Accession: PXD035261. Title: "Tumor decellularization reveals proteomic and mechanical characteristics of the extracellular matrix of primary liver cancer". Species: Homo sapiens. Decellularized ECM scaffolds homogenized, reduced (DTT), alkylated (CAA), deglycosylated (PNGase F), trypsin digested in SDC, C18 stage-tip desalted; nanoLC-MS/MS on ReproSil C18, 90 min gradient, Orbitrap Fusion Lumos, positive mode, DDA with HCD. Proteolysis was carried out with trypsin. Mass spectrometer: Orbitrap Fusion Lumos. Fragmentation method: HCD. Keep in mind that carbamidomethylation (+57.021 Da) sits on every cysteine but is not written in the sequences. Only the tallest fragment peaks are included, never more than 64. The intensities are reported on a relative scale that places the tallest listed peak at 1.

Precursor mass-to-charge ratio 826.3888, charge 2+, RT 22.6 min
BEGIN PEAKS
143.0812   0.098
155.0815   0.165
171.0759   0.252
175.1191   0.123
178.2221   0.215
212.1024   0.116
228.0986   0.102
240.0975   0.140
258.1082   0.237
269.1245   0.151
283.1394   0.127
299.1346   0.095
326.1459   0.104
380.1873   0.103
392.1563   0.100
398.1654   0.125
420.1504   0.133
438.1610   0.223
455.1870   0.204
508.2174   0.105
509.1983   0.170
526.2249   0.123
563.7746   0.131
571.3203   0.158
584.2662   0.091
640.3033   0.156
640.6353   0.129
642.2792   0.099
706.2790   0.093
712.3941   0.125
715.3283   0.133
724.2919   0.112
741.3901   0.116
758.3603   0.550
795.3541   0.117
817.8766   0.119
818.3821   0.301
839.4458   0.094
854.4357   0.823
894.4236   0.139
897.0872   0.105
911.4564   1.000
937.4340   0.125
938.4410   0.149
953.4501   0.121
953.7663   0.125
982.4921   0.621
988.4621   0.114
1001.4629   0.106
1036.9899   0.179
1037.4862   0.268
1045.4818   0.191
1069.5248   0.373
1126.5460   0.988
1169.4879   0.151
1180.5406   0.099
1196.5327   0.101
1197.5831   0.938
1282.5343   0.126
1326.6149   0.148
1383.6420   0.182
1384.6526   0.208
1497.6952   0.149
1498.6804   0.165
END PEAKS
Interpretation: GPNGEAGSAGP[Oxidation]P[Oxidation]GP[Oxidation]P[Oxidation]GLR (medium, 75%) or none of these (very low, 25%)
Marked peaks:
- 175.1191: y(1) +R
- 571.3203: y(5)
- 741.3901: y(7) +P[Oxidation]G
- 854.4357: y(8) +P[Oxidation]
- 911.4564: y(9) +G
- 982.4921: y(10) +A
- 1069.5248: y(11) +S
- 1126.5460: y(12) +G
- 563.7746: y(12)^2+
- 1197.5831: y(13) +A
- 1326.6149: y(14) +E
- 1383.6420: y(15) +G
- 1497.6952: y(16) +N
- 155.0815: b(2) +GP
- 269.1245: b(3) +N
- 326.1459: b(4) +G
- 455.1870: b(5) +E
- 526.2249: b(6) +A
- 894.4236: y(9)-NH3
- 438.1610: b(5)-NH3
- 508.2174: b(6)-H2O
- 509.1983: b(6)-NH3
- 724.2919: b(9)-NH3
- 817.8766: parent-NH3^2+
- 143.0812: int GP[Oxidation]-CO
- 171.0759: int GP[Oxidation]
- 212.1024: int PN
- 240.0975: int GEA-H2O
- 258.1082: int GEA
- 398.1654: int PNGE
- 1384.6526: y(15) isotope